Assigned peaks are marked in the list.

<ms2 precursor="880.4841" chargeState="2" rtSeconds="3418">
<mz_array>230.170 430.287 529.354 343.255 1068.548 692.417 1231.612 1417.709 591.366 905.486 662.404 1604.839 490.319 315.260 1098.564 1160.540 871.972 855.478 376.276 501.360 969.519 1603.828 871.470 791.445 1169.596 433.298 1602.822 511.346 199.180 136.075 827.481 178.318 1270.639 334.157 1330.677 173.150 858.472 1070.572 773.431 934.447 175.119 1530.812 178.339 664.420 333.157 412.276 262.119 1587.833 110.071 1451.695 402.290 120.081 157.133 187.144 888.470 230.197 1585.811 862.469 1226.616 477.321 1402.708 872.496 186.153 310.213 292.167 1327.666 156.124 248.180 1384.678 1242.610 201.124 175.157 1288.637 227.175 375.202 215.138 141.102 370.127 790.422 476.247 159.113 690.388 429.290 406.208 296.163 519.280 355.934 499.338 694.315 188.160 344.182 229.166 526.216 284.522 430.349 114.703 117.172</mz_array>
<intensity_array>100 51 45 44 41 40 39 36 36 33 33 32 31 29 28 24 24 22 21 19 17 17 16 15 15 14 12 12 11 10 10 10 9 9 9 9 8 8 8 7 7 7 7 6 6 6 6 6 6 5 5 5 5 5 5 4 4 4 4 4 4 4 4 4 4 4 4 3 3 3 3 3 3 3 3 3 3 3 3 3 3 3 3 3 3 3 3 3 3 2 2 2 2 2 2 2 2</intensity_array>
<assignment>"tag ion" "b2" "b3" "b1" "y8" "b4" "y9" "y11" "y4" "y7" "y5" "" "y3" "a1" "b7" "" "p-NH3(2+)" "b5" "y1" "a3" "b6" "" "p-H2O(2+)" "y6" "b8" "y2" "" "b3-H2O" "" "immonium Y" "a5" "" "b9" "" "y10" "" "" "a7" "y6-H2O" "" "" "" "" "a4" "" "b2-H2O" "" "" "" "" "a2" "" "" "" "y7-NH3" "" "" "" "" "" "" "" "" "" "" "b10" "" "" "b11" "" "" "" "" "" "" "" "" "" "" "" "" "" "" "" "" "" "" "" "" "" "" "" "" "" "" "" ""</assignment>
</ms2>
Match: [+229.1629]-ISVYYNEATGGK[+229.1629]
Match confidence: 99%
Molecular formula: C74[13C]8H128N16[15N]2O24; Precursor error: -1.2 ppm; Share of listed intensity explained: 72%; Bond coverage: 11 of 11; Protein match: Tubulin beta chain (TUBB, P07437); Neutral mass: 1758.954 Da

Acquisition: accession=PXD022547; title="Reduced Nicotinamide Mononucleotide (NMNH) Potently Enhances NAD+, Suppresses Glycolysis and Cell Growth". In terms of species, the sample is from Homo sapiens. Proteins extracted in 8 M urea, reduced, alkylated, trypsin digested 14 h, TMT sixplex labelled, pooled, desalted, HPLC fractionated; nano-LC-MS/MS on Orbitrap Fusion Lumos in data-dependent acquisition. Conditions of this sample: material: cultured cells. The proteins underwent trypsin digestion. Note that the data were acquired on Orbitrap Fusion Lumos with HCD fragmentation.